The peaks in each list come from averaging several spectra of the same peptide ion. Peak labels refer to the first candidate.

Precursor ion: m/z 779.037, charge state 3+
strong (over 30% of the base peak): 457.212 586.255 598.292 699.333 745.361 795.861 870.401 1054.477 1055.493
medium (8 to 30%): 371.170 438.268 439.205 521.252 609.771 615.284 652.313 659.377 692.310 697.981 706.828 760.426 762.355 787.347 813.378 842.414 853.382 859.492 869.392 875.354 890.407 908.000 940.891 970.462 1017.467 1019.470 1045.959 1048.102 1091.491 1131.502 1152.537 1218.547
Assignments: 457.212 [y4] | 586.255 [y5] | 699.333 [y6] | 813.378 [y7] | 870.401 [y8] | 1017.467 [y9] | 1131.502 [y10] | 1218.547 [y11] | 609.771 [y11 2+] | 795.861 [y14 2+] | 869.392 [y15 2+] | 1054.477 [y18 2+] | 438.268 [b5] | 598.292 [b6] | 745.361 [b7] | 842.414 [b8] | 970.462 [b9] | 439.205 [y4-H2O] | 853.382 [y8-NH3] | 787.347 [y14-NH3 2+] | 940.891 [y16-NH3 2+] | 1045.959 [y18-NH3 2+] | 371.170 [internal PIC[Carbamidomethyl]] | 615.284 [internal PIC[Carbamidomethyl]FP]
Putative peptide: GGIPIC[Carbamidomethyl]FPQFSNFGNLEPHGF 0.99
Modified residues: carbamidomethylation on C6
Chemical formula: C109H151N27O29S
Theoretical neutral mass: 2334.0892 Da
Residues whose order the peaks leave open: G1-I3, P4-I5, P18-F21

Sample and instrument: The sample was obtained from Zea mays. Fragmentation by CID.